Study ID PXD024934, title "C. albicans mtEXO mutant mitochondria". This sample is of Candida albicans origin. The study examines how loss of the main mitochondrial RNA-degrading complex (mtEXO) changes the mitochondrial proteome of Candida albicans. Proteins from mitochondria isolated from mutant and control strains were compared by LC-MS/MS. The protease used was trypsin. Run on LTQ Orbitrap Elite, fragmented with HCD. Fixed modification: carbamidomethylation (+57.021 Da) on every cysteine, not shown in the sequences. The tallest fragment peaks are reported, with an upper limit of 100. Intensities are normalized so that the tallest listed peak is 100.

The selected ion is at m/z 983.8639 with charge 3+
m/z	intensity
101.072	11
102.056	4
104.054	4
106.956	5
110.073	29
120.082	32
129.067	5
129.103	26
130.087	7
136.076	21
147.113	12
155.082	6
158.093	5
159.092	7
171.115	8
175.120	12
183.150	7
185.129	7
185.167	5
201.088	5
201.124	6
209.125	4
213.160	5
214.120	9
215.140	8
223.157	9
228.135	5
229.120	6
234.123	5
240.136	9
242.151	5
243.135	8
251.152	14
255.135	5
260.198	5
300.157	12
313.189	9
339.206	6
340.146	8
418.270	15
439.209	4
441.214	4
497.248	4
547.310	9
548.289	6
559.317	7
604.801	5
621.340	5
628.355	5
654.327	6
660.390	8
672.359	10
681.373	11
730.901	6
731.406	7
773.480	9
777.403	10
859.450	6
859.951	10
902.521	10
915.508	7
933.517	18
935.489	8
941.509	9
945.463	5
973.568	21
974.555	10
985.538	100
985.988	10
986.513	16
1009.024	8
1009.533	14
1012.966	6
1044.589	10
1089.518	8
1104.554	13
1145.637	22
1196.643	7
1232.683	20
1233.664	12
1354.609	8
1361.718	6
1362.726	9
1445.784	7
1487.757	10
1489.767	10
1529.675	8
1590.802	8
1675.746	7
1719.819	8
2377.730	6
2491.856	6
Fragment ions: 147.11 (y1 +K), 260.20 (y2 +I), 418.27 (y4 +TG), 547.31 (y5 +E), 660.39 (y6 +L), 773.48 (y7 +I), 902.52 (y8 +E), 973.57 (y9 +A), 1044.59 (y10 +A), 1145.64 (y11 +T), 1232.68 (y12 +S), 1489.77 (y14 +EQ), 1009.02 (y19^2), 242.15 (b4^2), 933.52 (b8), 1361.72 (b12), 681.37 (b12^2), 730.90 (b13^2 +V), 859.45 (b15^2 +EQ), 129.10 (y1-18), 130.09 (y1-17), 201.12 (y4-17^2), 859.95 (y16-17^2), 240.14 (b2-18), 915.51 (b8-18), 1196.64 (b11-18), 672.36 (b12-18^2), 102.06 (a1), 101.07 (imm(Q)), 110.07 (imm(H)), 120.08 (imm(F)), 731.41 (b13^2 isotope), 1009.53 (y19^2 isotope), 1362.73 (b12 isotope)
Sequence: EKKPIHAEPPSFVEQSTAAEILETGIK, probability 99%
Chemical formula: C132H213N33O43 | Precursor error: +6.9 ppm | Intensity explained: 43% | Backbone bonds with an ion: 15 of 26 | From protein: ATP synthase subunit beta (ATP2, A0A1D8PKZ9) | Residues: 139-165 | Species: Candida albicans | Order taken from the database: E1-P4, I5-E8, P9-F12, E14-Q15, T24-G25